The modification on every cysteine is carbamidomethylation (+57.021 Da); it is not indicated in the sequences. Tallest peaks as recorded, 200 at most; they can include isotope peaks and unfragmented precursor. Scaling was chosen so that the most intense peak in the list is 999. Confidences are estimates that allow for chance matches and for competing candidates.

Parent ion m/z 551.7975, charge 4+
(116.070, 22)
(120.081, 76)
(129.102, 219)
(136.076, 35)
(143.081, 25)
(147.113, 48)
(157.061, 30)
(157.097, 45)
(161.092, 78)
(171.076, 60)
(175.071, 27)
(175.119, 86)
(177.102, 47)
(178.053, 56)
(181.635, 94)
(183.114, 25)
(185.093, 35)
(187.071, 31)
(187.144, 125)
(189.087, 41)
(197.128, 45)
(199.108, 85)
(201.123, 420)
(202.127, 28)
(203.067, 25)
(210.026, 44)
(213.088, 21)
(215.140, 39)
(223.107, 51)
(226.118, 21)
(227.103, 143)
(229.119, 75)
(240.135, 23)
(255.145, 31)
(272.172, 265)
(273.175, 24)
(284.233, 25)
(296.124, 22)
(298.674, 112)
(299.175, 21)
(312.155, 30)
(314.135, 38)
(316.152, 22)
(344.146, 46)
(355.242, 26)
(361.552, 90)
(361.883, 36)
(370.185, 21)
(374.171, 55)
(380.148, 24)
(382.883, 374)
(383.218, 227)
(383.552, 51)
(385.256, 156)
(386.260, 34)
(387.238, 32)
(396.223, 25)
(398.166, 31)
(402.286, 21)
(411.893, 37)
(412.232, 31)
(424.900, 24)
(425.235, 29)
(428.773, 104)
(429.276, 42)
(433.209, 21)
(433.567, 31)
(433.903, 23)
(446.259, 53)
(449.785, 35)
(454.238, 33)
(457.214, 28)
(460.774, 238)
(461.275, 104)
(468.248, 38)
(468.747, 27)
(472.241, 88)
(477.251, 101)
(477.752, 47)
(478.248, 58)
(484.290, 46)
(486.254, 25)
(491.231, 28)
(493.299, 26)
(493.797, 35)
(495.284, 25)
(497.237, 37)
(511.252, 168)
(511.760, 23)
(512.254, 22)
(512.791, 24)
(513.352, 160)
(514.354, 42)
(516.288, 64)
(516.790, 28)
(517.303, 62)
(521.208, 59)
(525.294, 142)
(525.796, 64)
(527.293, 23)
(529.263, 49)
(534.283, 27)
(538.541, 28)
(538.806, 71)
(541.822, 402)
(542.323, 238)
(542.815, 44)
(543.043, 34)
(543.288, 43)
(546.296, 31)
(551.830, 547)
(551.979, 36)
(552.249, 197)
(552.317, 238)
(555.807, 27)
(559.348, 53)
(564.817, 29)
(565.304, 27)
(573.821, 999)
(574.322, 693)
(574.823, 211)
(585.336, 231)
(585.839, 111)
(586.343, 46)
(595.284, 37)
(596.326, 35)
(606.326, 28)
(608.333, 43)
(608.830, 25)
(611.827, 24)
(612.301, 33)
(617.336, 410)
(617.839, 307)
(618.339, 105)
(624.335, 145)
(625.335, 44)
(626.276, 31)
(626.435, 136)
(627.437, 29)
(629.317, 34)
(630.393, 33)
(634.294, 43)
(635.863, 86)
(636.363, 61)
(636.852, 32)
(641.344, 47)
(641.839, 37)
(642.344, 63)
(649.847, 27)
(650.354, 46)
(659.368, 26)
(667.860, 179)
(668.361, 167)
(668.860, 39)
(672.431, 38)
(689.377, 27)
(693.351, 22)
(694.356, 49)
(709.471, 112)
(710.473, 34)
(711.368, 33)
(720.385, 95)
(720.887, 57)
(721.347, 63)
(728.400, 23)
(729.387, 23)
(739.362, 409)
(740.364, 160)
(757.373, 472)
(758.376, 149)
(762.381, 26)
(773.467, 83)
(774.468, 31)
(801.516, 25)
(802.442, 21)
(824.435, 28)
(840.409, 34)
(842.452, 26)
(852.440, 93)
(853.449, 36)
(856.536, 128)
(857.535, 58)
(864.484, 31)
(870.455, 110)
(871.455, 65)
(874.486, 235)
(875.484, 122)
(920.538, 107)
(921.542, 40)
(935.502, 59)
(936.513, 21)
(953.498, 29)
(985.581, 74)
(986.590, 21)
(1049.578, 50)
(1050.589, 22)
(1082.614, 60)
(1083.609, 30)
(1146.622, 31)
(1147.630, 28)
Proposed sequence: EGVKDIDITSPEFM[+15.9949]IKIPR, probability 0.99
Mods: oxidation on M14 | Calculated monoisotopic mass: 2203.1559 Da | Matched intensity: 71% | Bonds covered: 15 of 18 | Protein match: AHNAK nucleoprotein (Ahnak, E9Q616) | Location: 169-187 | Observed mass: 2203.161 Da
Labelled peaks: y1 175.12, y2 272.17, y3 385.26, y4 513.35, y5 626.44, y6 773.47, y6 2+ 387.24, y7 920.54, y7 2+ 460.77, y8 1049.58, y8 2+ 525.29, y9 2+ 573.82, y9 3+ 382.88, y10 2+ 617.34, y10 3+ 411.89, y11 2+ 667.86, b2 187.07, b5 529.26, b6 642.34, b7 757.37, b8 870.46, b9 2+ 486.25, y2-NH3 255.15, y6-CH4SO 709.47, y6-CH4SO 2+ 355.24, y7-CH4SO 856.54, y7-CH4SO 2+ 428.77, y8-CH4SO 985.58, y8-CH4SO 2+ 493.30, y8-H2O 2+ 516.29, y9-CH4SO 2+ 541.82, y9-H2O 2+ 564.82, y9-NH3 2+ 565.30, y10-CH4SO 2+ 585.34, y10-H2O 2+ 608.33, y11-CH4SO 2+ 635.86, b4-H2O 396.22, b4-NH3 2+ 199.11, b5-H2O 511.25, b6-H2O 624.34, b7-H2O 739.36, b7-H2O 2+ 370.19, b8-H2O 852.44, b9-H2O 953.50, b9-H2O 2+ 477.25, internal GV-CO 129.10, internal GV 157.10, internal TS-CO 161.09, internal TS-H2O 171.08, internal SP 185.09, internal IT-CO 187.14, internal TS 189.09, internal IT-H2O 197.13, internal DI-CO 201.12, internal IT 215.14, internal PE 227.10, internal DI 229.12, internal SPE-H2O 296.12, internal SPE 314.14, internal DID 344.15, internal PEF 374.17, internal KDID 472.24, internal PEFM[+15.9949] 521.21, internal PEFM[+15.9949]I 634.29, internal PEFM[+15.9949]IK 762.38, imm. F 120.08, internal DI-CO isotope 202.13, y2 isotope 273.18, y9 3+ isotope 383.22, y9 3+ 2nd isotope 383.55, y3 isotope 386.26, y10 3+ isotope 412.23, y7-CH4SO 2+ isotope 429.28, y7 2+ isotope 461.28, b9-H2O 2+ isotope 477.75, b5-H2O isotope 512.25, y4 isotope 514.35, y8-H2O 2+ isotope 516.79, y8 2+ isotope 525.80, y9-CH4SO 2+ isotope 542.32, y9 2+ isotope 574.32, y9 2+ 2nd isotope 574.82, y10-CH4SO 2+ isotope 585.84, y10-CH4SO 2+ 2nd isotope 586.34, y10-H2O 2+ isotope 608.83, y10 2+ isotope 617.84, y10 2+ 2nd isotope 618.34, b6-H2O isotope 625.34, y5 isotope 627.44, y11-CH4SO 2+ isotope 636.36, y11 2+ isotope 668.36, y11 2+ 2nd isotope 668.86, y6-CH4SO isotope 710.47, b7-H2O isotope 740.36, b7 isotope 758.38, y6 isotope 774.47, b8-H2O isotope 853.45, y7-CH4SO isotope 857.54, b8 isotope 871.46, y7 isotope 921.54, y8-CH4SO isotope 986.59, y8 isotope 1050.59

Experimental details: Taxonomy: Mus musculus. Sample conditions: material: keratinocytes; genotype: Cre-inducible TurboID-MAP3K1 transgenic. Peptides were produced with trypsin as the protease. Tandem mass spectra were obtained on Orbitrap Eclipse by means of HCD fragmentation.